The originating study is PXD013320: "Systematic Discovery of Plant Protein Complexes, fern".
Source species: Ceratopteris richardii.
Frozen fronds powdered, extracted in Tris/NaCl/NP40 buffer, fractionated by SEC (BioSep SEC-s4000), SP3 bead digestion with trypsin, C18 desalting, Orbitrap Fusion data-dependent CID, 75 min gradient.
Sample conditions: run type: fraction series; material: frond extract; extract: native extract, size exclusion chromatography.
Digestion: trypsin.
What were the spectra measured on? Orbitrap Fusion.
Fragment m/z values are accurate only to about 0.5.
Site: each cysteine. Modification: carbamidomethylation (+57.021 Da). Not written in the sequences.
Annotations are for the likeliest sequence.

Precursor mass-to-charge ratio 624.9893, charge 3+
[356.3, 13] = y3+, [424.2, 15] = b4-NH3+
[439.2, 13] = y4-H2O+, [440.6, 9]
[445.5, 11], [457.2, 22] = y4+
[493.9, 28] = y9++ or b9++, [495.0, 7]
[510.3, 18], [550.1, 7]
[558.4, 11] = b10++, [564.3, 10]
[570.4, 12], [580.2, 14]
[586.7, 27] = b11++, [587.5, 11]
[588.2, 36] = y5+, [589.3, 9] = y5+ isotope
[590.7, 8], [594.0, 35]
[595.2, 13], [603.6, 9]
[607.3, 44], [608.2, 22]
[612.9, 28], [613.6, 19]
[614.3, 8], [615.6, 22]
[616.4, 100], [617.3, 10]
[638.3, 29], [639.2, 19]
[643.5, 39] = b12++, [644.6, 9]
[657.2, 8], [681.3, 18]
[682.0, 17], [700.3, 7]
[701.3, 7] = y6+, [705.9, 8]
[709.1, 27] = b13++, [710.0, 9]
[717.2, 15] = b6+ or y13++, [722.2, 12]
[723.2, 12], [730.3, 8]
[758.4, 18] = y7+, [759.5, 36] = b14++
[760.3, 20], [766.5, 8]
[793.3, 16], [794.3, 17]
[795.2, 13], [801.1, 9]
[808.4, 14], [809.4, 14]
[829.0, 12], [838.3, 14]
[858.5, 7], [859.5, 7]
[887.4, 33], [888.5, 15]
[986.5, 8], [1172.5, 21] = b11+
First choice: VVNQEFGIVEGLMTTVH [confident]
Modified residues: none
Chemical formula: C83H133N21O26S
Monoisotopic mass: 1871.9451 Da
Backbone bonds with an ion: 5 of 16
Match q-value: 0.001
Protein: Glyceraldehyde-3-phosphate dehydrogenase (KP509_13G026600, A0A8T2TGG8)
Position in protein: 257-273
Measured neutral mass: 1871.946 Da
Order not shown by the fragments: V1-E10, T15-H17